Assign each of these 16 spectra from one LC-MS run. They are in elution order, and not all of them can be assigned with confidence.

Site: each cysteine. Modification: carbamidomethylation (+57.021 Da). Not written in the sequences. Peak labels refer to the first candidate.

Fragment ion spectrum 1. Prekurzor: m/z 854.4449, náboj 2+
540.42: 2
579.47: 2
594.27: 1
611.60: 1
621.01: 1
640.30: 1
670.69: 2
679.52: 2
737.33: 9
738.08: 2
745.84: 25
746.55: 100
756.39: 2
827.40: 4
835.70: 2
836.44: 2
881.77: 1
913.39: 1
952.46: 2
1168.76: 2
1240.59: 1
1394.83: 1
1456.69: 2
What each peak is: 579.47 is y5, 737.33 is y14-18^2, 746.55 is y14^2, 756.39 is b7, 827.40 is b8, 1456.69 is b14
Matches:
1) SEPPESEAK(+6)PAPTEVK(+6) (0.90)
Elemental formula: C61[13C]12H118N18O28
Share of listed intensity explained: 71%
Bonds covered: 5 of 15
Taxon: Mus musculus
Measured neutral mass: 1706.875 Da
Residues the ladder does not order: S1-E2, P3-E7, K9-A11, P12-E14, V15-K16

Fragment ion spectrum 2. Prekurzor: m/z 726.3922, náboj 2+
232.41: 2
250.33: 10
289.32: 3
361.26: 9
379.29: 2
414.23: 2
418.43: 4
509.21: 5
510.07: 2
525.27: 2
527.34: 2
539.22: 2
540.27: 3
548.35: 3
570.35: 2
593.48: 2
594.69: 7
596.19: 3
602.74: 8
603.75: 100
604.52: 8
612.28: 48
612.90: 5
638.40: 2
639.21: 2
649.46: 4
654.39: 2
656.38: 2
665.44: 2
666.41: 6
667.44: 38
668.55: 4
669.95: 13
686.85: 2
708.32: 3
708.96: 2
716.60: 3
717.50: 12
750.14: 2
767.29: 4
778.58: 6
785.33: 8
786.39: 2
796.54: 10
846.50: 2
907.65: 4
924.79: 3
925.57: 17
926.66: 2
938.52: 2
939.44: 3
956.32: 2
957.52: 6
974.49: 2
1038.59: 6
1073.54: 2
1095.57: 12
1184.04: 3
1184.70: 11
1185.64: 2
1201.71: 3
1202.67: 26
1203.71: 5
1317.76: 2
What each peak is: 250.33 is y2, 361.26 is y3-18, 379.29 is y3, 414.23 is b4, 509.21 is b5-18, 510.07 is b5-18+i, 527.34 is b5, 548.35 is y10^2, 612.28 is y11^2, 638.40 is b6-18, 649.46 is y6-18, 656.38 is b6, 667.44 is y6, 668.55 is y6+i, 669.95 is y12^2, 717.50 is parent-18^2, 778.58 is y7-18, 785.33 is b7, 786.39 is b7+i, 796.54 is y7, 907.65 is y8-18, 925.57 is y8, 926.66 is y8+i, 939.44 is b9, 1038.59 is y9, 1095.57 is y10, 1184.70 is b11-18, 1202.67 is b11, 1203.71 is b11+i
Matches:
1) IDQGLEEPGK(+6)EPK(+6) (0.99)
Elemental formula: C50[13C]12H102N16O23
Share of listed intensity explained: 57%
Bonds covered: 10 of 12
Taxon: Mus musculus
Measured neutral mass: 1450.770 Da
Residues the ladder does not order: P8-G9, P12-K13

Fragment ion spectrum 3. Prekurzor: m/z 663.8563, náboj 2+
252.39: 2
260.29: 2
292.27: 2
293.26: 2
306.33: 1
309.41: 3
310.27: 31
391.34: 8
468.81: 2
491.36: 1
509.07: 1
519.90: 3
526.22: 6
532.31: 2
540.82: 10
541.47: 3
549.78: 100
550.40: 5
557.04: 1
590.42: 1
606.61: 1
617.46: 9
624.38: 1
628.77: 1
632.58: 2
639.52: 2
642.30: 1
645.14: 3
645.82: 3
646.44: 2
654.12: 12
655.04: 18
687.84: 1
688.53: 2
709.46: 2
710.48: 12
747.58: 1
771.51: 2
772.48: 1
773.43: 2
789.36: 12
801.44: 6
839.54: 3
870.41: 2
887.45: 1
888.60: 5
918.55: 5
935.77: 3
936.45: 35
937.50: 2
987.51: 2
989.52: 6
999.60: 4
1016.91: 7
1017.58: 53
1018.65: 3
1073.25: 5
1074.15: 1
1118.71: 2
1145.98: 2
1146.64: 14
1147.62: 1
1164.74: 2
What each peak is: 310.27 is y2, 391.34 is b3, 526.22 is y4, 540.82 is y9-18^2, 549.78 is y9^2, 617.46 is b5, 639.52 is y5, 655.04 is parent-18^2, 710.48 is y6, 801.44 is b7, 839.54 is y7, 888.60 is b8, 918.55 is y8-18, 936.45 is y8, 937.50 is y8+i, 989.52 is a9, 999.60 is b9-18, 1017.58 is b9, 1018.65 is b9+i, 1146.64 is b10, 1147.62 is b10+i
Matches:
1) IDR(+6)PEAISEER(+6) (0.99)
Elemental formula: C42[13C]12H91N17O21
Share of listed intensity explained: 76%
Bonds covered: 9 of 10
Taxon: Mus musculus
Measured neutral mass: 1325.698 Da
Residues the ladder does not order: I1-D2

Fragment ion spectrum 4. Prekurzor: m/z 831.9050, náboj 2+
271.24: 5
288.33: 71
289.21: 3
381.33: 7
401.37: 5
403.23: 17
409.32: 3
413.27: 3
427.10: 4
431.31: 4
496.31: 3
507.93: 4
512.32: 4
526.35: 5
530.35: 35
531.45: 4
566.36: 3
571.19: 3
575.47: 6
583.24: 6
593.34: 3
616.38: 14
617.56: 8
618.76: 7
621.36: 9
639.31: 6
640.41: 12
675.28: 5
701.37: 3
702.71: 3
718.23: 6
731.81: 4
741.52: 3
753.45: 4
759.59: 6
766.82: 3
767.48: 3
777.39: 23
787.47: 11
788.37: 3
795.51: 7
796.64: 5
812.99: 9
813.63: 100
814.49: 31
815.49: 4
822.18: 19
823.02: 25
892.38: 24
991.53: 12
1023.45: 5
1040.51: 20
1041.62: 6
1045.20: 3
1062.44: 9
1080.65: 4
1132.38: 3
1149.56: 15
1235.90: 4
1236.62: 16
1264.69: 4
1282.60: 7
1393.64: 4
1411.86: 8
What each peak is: 381.33 is y3, 409.32 is b4-18, 583.24 is y5, 640.41 is y6, 753.45 is b8-18, 767.48 is y15^2, 777.39 is y7, 823.02 is parent-18^2, 892.38 is y8, 991.53 is y9, 1023.45 is b10, 1062.44 is y10, 1080.65 is b11, 1149.56 is y11, 1236.62 is y12, 1264.69 is b13-18, 1282.60 is b13, 1393.64 is b14-18
Matches:
1) EALLSSAVDHGSDEAR(+6) (0.99)
Elemental formula: C61[13C]6H109N21O28
Share of listed intensity explained: 27%
Bonds covered: 10 of 15
Taxon: Mus musculus
Measured neutral mass: 1661.795 Da
Residues the ladder does not order: A2-L4, S12-D13, E14-R16

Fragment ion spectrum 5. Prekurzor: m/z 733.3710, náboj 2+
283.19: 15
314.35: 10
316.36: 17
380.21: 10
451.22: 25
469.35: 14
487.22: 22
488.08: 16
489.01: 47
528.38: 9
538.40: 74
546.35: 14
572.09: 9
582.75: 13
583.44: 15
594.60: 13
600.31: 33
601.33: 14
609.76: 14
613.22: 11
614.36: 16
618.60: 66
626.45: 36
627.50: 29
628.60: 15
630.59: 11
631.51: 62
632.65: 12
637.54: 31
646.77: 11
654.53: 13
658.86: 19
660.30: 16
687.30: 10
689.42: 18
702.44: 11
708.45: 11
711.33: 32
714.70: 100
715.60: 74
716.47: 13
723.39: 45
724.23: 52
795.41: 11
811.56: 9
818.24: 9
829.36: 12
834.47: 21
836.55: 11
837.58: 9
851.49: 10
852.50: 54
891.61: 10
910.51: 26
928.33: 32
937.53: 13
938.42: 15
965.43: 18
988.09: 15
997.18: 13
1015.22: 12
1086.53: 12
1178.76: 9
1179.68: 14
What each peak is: 380.21 is y3, 451.22 is y4, 538.40 is y5, 614.36 is b6, 637.54 is y6, 708.45 is y7, 724.23 is parent-18^2, 795.41 is y8, 829.36 is b9, 834.47 is y9-18, 852.50 is y9, 910.51 is b10-18, 928.33 is b10, 965.43 is y10, 1086.53 is b12
Matches:
1) GADQEIGSAVSAAQR(+6) (0.99)
Elemental formula: C52[13C]6H98N20O24
Share of listed intensity explained: 28%
Bonds covered: 8 of 14
Taxon: Mus musculus
Measured neutral mass: 1464.727 Da
Residues the ladder does not order: G1-E5, A13-R15

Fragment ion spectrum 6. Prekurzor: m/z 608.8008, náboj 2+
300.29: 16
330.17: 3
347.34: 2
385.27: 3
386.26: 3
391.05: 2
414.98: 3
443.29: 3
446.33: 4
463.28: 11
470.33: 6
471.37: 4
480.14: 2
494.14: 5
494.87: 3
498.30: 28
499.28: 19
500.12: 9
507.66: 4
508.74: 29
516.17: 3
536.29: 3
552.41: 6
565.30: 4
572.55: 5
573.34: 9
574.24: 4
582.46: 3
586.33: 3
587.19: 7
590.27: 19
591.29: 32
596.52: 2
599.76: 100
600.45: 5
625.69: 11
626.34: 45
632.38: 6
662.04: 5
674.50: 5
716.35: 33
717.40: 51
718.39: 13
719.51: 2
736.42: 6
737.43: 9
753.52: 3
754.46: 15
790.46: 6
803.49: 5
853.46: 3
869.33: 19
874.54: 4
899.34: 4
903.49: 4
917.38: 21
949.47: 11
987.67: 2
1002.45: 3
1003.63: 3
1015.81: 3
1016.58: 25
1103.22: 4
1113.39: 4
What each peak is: 300.29 is y2, 330.17 is b3-18, 463.28 is b4, 508.74 is y8^2, 573.34 is b5-18, 591.29 is b5, 599.76 is parent-18^2, 626.34 is y5, 736.42 is y6-18, 737.43 is y6-17, 754.46 is y6, 869.33 is y7, 899.34 is b8-18, 917.38 is b8, 1016.58 is y8
Matches:
1) LSFDQPNDFK(+6) (0.99)
Elemental formula: C49[13C]6H79N13O18
Share of listed intensity explained: 50%
Bonds covered: 5 of 9
Taxon: Mus musculus
Measured neutral mass: 1215.587 Da
Residues the ladder does not order: L1-S2, P6-D8, F9-K10

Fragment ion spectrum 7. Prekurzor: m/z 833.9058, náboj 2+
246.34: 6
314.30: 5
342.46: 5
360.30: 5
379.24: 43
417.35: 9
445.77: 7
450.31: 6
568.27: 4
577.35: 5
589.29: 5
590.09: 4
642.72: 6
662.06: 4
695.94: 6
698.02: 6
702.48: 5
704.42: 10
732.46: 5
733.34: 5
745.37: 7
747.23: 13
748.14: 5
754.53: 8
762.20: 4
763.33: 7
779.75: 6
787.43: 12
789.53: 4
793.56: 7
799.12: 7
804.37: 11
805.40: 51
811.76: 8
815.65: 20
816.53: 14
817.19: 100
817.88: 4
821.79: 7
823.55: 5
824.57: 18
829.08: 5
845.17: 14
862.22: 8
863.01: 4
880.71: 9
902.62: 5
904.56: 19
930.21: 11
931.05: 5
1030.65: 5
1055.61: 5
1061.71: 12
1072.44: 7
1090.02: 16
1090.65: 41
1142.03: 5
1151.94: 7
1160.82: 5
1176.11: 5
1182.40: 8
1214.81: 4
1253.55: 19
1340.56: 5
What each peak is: 417.35 is y3, 577.35 is b5, 745.37 is b6-18, 763.33 is b6, 787.43 is y7-18, 805.40 is y7, 904.56 is y8, 1030.65 is b9-18, 1072.44 is y9-18, 1090.65 is y9, 1253.55 is y10, 1340.56 is y11
Matches:
1) VLNSYWVGEDSTYK(+6) (0.99)
Elemental formula: C70[13C]6H109N17O25
Share of listed intensity explained: 27%
Bonds covered: 6 of 13
Taxon: Mus musculus
Measured neutral mass: 1665.797 Da
Residues the ladder does not order: V1-N3, G8-S11, T12-K14

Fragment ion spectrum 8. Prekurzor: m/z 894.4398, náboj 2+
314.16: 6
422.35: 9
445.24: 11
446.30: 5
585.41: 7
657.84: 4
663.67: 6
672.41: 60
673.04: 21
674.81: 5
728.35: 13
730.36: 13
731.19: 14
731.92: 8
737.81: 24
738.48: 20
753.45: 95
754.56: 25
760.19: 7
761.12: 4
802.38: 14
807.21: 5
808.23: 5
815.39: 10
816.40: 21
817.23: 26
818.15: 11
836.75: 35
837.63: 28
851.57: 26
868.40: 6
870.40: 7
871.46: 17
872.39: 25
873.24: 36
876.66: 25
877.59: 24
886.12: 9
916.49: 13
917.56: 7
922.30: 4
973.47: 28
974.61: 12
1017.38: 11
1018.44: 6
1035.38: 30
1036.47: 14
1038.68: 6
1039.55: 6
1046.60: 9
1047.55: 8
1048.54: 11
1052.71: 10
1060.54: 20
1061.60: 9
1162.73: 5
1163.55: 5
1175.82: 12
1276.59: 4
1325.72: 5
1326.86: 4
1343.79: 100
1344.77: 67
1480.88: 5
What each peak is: 314.16 is b3, 422.35 is y4, 445.24 is b4, 446.30 is b4+i, 585.41 is y5, 672.41 is y13^2, 728.35 is b7, 737.81 is y14^2, 753.45 is y7, 754.56 is y7+i, 802.38 is y15^2, 815.39 is b8, 872.39 is b9, 916.49 is y8, 917.56 is y8+i, 973.47 is y9, 974.61 is y9+i, 1017.38 is b10-18, 1035.38 is b10, 1036.47 is b10+i, 1060.54 is y10, 1061.60 is y10+i, 1325.72 is y13-18, 1326.86 is y13-18+i, 1343.79 is y13, 1344.77 is y13+i
Matches:
1) LAEMPADSGYPAYLGAR(+6) (0.99)
Elemental formula: C73[13C]6H120N20O25S
Share of listed intensity explained: 57%
Bonds covered: 9 of 16
Taxon: Mus musculus
Measured neutral mass: 1786.865 Da
Residues the ladder does not order: L1-A2, P5-D7, P11-A12, L14-R17

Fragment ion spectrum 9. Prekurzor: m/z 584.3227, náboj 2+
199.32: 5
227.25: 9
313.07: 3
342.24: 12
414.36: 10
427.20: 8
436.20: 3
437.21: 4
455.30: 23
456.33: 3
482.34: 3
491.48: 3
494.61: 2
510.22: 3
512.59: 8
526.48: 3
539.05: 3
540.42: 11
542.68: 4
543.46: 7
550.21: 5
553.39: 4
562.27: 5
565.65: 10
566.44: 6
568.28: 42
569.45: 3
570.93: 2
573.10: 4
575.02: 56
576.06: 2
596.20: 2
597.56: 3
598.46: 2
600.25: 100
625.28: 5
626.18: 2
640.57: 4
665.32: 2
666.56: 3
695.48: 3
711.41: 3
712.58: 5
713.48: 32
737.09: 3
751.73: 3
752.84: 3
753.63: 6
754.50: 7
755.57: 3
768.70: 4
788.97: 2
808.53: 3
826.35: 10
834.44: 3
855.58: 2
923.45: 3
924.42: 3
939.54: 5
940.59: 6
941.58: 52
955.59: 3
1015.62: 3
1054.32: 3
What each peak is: 199.32 is a2, 227.25 is b2, 313.07 is y2, 342.24 is b3, 414.36 is y3, 427.20 is a4, 437.21 is b4-18, 455.30 is b4, 456.33 is b4+i, 540.42 is a5, 543.46 is y4, 568.28 is b5, 569.45 is b5+i, 575.02 is parent-18^2, 600.25 is y5, 695.48 is y6-18, 713.48 is y6, 754.50 is b7, 755.57 is b7+i, 808.53 is y7-18, 826.35 is y7, 855.58 is b8, 923.45 is y8-18, 941.58 is y8, 1015.62 is b9
Matches:
1) ILDILGETCK(+6) (0.99)
Elemental formula: C44[13C]6H88N12O17S
Share of listed intensity explained: 74%
Bonds covered: 8 of 9
Measured neutral mass: 1166.631 Da
Residues the ladder does not order: none

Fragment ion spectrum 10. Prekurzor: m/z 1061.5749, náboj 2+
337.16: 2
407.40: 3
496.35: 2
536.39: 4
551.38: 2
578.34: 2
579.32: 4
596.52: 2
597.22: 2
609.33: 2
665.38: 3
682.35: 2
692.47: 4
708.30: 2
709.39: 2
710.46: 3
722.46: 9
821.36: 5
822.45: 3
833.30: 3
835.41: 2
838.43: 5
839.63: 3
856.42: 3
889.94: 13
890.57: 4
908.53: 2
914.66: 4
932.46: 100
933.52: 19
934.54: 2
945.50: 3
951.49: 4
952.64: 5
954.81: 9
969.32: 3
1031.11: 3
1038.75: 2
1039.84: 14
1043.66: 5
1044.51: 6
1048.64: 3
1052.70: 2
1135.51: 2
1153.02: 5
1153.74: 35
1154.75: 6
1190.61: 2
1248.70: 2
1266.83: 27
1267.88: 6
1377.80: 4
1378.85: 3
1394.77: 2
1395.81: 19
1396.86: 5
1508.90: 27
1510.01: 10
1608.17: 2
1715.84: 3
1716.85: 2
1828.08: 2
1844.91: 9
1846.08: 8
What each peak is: 407.40 is y3, 536.39 is y4, 665.38 is y5, 709.39 is b7-18, 710.46 is b7-17, 722.46 is y6, 833.30 is y15^2, 835.41 is y7, 838.43 is b8-18, 856.42 is b8, 889.94 is y16^2, 932.46 is y8, 933.52 is y8+i, 951.49 is b9-18, 952.64 is b9-17, 954.81 is y17^2, 1038.75 is b10-18, 1048.64 is y9-18, 1153.74 is y10, 1154.75 is y10+i, 1190.61 is b11, 1248.70 is y11-18, 1266.83 is y11, 1267.88 is y11+i, 1377.80 is y12-18, 1395.81 is y12, 1396.86 is y12+i, 1508.90 is y13, 1510.01 is y13+i, 1715.84 is b16, 1716.85 is b16+i, 1828.08 is b17-17, 1844.91 is b17, 1846.08 is b17+i
Matches:
1) TLENGVLELSK(+6)PLGEEEPR(+6) (0.99)
Elemental formula: C79[13C]12H152N24O33
Share of listed intensity explained: 79%
Bonds covered: 14 of 18
Taxon: Mus musculus
Measured neutral mass: 2121.135 Da
Residues the ladder does not order: T1-L2, G5-V6, S10-K11, P18-R19

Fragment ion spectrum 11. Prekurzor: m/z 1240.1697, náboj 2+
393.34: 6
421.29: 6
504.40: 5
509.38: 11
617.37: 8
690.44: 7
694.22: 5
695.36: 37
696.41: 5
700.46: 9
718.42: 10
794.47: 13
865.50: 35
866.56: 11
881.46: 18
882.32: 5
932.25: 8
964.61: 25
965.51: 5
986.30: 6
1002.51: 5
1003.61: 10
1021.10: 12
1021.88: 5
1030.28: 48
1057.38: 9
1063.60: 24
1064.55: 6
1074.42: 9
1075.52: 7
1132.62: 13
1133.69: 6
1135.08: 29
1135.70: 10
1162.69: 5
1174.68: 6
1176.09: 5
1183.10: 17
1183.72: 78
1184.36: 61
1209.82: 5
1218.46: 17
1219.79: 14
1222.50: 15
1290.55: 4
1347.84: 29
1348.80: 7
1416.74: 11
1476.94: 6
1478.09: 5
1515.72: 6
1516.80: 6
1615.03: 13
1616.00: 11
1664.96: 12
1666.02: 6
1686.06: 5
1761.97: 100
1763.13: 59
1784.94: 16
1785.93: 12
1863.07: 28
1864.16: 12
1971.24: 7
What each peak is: 393.34 is a4, 421.29 is b4, 509.38 is y5, 617.37 is b6, 690.44 is a7, 695.36 is y7, 696.41 is y7+i, 700.46 is b7-18, 718.42 is b7, 794.47 is y8, 865.50 is y9, 866.56 is y9+i, 881.46 is y19^2, 932.25 is y20^2, 964.61 is y10, 965.51 is y10+i, 1003.61 is b10, 1021.10 is y22-18^2, 1030.28 is y22^2, 1063.60 is y11, 1064.55 is y11+i, 1132.62 is b11, 1133.69 is b11+i, 1135.08 is y24^2, 1162.69 is y12, 1174.68 is y25-18^2, 1183.72 is y25^2, 1219.79 is y13, 1347.84 is y15, 1348.80 is y15+i, 1416.74 is b15, 1476.94 is y16, 1478.09 is y16+i, 1615.03 is b17, 1616.00 is b17+i, 1664.96 is y18, 1666.02 is y18+i, 1686.06 is b18, 1761.97 is y19, 1763.13 is y19+i, 1784.94 is b19, 1785.93 is b19+i, 1863.07 is y20, 1864.16 is y20+i, 1971.24 is b21
Matches:
1) LPPLPVTPGMEGAGVVVAVGEGVGDR(+6) (0.99)
Elemental formula: C103[13C]6H181N29O34S
Share of listed intensity explained: 80%
Bonds covered: 16 of 25
Taxon: Mus musculus
Measured neutral mass: 2478.325 Da
Residues the ladder does not order: P3-L4, P5-V6, G9-M10, G12-A13, G20-E21, G22-R26

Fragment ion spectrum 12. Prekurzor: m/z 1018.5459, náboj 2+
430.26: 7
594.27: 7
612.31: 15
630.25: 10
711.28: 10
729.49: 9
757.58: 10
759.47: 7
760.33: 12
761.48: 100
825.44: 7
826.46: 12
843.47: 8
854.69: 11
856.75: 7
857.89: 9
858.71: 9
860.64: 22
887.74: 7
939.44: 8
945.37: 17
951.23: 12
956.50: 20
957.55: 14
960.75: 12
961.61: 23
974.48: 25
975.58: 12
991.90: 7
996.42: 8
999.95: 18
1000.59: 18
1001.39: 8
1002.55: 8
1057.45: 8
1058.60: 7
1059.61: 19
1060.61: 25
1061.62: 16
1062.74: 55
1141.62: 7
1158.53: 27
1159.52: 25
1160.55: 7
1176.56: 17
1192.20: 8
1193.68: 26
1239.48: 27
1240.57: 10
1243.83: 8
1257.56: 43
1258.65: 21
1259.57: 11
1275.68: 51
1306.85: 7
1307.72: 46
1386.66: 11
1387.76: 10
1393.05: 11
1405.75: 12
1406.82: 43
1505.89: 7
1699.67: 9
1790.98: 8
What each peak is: 612.31 is b6-18, 630.25 is b6, 711.28 is b7-18, 729.49 is b7, 761.48 is y7, 825.44 is b8-18, 826.46 is b8-17, 843.47 is b8, 860.64 is y8, 956.50 is b9-18, 957.55 is b9-18+i, 961.61 is y9, 974.48 is b9, 975.58 is b9+i, 1057.45 is b10-18, 1062.74 is y10, 1158.53 is b11-18, 1176.56 is b11, 1193.68 is y11, 1257.56 is b12-18, 1258.65 is b12-18+i, 1275.68 is b12, 1307.72 is y12, 1406.82 is y13, 1505.89 is y14
Matches:
1) TWGADVVNMTTVPEVVLAK(+6) (0.99)
Elemental formula: C85[13C]6H148N22O28S
Share of listed intensity explained: 59%
Bonds covered: 8 of 18
Taxon: Mus musculus
Measured neutral mass: 2035.077 Da
Residues the ladder does not order: T1-D5, P13-K19

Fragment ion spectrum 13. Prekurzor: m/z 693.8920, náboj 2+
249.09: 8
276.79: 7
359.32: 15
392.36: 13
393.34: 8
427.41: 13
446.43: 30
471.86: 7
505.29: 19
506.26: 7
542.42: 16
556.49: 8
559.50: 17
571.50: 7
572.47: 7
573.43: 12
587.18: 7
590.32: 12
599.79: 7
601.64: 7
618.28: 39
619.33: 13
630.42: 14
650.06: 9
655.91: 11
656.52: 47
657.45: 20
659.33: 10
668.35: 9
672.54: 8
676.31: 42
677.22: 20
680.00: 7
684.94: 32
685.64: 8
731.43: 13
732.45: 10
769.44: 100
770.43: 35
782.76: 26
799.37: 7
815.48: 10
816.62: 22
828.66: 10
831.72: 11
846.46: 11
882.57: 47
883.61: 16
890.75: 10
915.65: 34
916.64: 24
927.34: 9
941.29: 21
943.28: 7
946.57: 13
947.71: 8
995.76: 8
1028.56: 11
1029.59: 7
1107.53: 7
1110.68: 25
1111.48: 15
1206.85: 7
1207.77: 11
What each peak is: 249.09 is a2, 392.36 is b3, 427.41 is y3, 505.29 is b4, 506.26 is b4+i, 542.42 is y4, 618.28 is b5, 619.33 is b5+i, 656.52 is y5, 657.45 is y5+i, 684.94 is parent-18^2, 731.43 is b6, 769.44 is y6, 770.43 is y6+i, 882.57 is y7, 883.61 is y7+i, 995.76 is y8, 1107.53 is b9, 1110.68 is y9, 1111.48 is y9+i
Matches:
1) YLDLILNDFVR(+6) (0.99)
Elemental formula: C59[13C]6H101N15O18
Share of listed intensity explained: 47%
Bonds covered: 8 of 10
Taxon: Mus musculus
Measured neutral mass: 1385.769 Da
Residues the ladder does not order: Y1-L2, V10-R11

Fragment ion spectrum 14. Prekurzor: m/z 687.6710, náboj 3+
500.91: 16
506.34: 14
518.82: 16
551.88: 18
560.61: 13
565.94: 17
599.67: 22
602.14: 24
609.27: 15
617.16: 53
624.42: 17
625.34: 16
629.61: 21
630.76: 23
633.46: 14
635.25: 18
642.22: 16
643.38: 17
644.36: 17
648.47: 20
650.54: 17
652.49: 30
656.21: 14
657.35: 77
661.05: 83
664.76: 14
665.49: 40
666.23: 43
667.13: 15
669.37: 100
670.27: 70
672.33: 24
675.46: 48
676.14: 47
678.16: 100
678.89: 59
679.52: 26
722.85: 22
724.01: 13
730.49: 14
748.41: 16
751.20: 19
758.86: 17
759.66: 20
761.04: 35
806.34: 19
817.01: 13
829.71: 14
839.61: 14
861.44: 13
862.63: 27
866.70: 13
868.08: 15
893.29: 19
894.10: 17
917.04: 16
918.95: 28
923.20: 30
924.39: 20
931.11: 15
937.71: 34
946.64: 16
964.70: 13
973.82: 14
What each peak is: 617.16 is y5, 657.35 is b13^2, 722.85 is b14^2, 748.41 is y6, 817.01 is b16^2, 861.44 is y7
Matches:
1) VPSTETEALASNLMGMFEK(+6) (0.65)
Measured neutral mass: 2059.991 Da

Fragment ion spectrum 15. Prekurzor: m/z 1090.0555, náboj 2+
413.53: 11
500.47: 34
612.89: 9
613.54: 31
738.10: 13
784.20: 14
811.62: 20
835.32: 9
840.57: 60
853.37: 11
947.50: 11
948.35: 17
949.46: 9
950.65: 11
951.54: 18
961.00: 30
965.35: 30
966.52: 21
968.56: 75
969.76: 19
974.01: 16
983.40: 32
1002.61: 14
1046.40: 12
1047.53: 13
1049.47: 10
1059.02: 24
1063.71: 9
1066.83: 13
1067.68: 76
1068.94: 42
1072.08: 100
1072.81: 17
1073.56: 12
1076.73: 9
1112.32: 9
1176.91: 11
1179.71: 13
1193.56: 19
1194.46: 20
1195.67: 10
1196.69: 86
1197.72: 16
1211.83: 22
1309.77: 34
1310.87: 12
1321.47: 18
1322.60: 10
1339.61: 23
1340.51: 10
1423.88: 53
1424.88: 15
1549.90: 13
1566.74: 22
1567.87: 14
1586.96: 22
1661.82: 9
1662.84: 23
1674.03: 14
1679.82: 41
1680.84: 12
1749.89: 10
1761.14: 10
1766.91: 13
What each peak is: 500.47 is y4, 613.54 is y5, 840.57 is y7, 853.37 is b8-17, 950.65 is y8-18, 951.54 is y8-17, 968.56 is y8, 969.76 is y8+i, 974.01 is y17^2, 983.40 is b9, 1067.68 is y9, 1179.71 is y10-17, 1193.56 is b11-18, 1194.46 is b11-17, 1196.69 is y10, 1197.72 is y10+i, 1309.77 is y11, 1310.87 is y11+i, 1339.61 is b12, 1340.51 is b12+i, 1423.88 is y12, 1424.88 is y12+i, 1566.74 is b14, 1567.87 is b14+i, 1586.96 is y13, 1661.82 is b15-18, 1662.84 is b15-17, 1674.03 is y14, 1679.82 is b15, 1680.84 is b15+i, 1749.89 is b16-17, 1766.91 is b16
Matches:
1) TMADSSYNLEVQNILSFLK(+6) (0.99)
Elemental formula: C90[13C]6H153N23O32S
Share of listed intensity explained: 60%
Bonds covered: 12 of 18
Taxon: Mus musculus
Measured neutral mass: 2178.096 Da
Residues the ladder does not order: T1-M2, A3-S5, N13-I14, F17-K19

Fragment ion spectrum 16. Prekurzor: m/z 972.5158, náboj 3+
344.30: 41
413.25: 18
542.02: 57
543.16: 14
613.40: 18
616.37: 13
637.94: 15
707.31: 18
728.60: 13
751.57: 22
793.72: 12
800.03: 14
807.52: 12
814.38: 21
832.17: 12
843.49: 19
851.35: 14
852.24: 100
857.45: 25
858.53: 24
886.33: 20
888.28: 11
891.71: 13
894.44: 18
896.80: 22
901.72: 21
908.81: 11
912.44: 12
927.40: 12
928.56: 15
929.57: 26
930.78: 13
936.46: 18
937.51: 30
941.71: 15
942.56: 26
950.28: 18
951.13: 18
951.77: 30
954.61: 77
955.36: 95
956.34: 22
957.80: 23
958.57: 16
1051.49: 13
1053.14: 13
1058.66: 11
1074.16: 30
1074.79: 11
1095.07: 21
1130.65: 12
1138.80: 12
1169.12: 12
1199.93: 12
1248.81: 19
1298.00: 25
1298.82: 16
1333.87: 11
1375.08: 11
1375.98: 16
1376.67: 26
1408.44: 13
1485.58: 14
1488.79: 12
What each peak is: 814.38 is y8, 857.45 is b18-18^2, 927.40 is y9, 1051.49 is b22^2 or y21-18^2, 1095.07 is b23^2, 1248.81 is b26^2, 1333.87 is b28^2
Matches:
1) LGAPISSGLSDLFDLTSGVGTLSGSYVAPK(+6) (0.60)
Measured neutral mass: 2914.526 Da

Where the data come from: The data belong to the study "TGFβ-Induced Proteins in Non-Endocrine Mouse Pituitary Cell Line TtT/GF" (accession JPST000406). The sample was obtained from Mus musculus. Conditions of this sample: strain: TtT/GF; material: cultured cells; silac mix: vehicle (light) and TGFβ (heavy); fraction: fraction 3. Digestion was done with trypsin. The mass spectrometer used for acquisition was LTQ Orbitrap. Fragments were measured at unit resolution, so match them within 0.5 m/z.